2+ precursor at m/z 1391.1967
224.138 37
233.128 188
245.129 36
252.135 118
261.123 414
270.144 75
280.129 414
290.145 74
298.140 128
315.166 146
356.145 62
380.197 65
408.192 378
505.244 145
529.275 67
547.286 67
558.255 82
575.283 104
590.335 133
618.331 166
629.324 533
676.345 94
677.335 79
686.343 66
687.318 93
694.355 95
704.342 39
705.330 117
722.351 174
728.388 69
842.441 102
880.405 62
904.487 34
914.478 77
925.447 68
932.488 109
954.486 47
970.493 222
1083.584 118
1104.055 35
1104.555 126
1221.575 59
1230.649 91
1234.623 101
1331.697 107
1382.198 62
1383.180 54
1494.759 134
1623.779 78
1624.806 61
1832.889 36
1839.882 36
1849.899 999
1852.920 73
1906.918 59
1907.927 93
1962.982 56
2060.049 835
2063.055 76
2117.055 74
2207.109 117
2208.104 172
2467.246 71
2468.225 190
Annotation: 233.128 is int PY-CO, 245.129 is int FP, 261.123 is int PY, 290.145 is y2, 298.140 is b2-NH3, 315.166 is b2, 356.145 is int PEE, 408.192 is int PYF, 505.244 is int PYFP, 547.286 is a4, 558.255 is b4-NH3, 575.283 is b4, 618.331 is int PYFPI, 629.324 is y5, 694.355 is a5, 704.342 is b5-H2O, 705.330 is b5-NH3, 722.351 is b5, 728.388 is y6, 842.441 is y7, 914.478 is b7-H2O, 925.447 is y15++, 932.488 is b7, 970.493 is y8, 1083.584 is y9, 1104.055 is y18++, 1230.649 is y10, 1331.697 is y11, 1382.198 is parent-H2O++, 1494.759 is y12, 1623.779 is y13, 1832.889 is y15-NH3, 1849.899 is y15, 1962.982 is y16, 2060.049 is y17, 2207.109 is y18, 2208.104 is y18 isotope, 2467.246 is y20
Interpretation: (cam)-EKPYFPIPEEYTFIQNVPLEDR (70%)
Observed mass: 2780.379 Da

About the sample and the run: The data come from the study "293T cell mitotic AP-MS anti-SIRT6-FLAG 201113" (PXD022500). Origin (species): Homo sapiens. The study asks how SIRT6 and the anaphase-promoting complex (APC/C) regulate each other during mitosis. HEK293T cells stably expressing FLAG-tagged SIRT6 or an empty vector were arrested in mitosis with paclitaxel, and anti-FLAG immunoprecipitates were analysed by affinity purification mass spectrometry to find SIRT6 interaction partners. Sample conditions: strain: HEK293T; material: cells; treatment: paclitaxel (mitotic arrest); time: mitosis; medium: DMEM with 10% fetal bovine serum; extract: anti-FLAG immunoprecipitation, in-gel digest. The digestion used trypsin. Instrument: Q Exactive HF, HCD.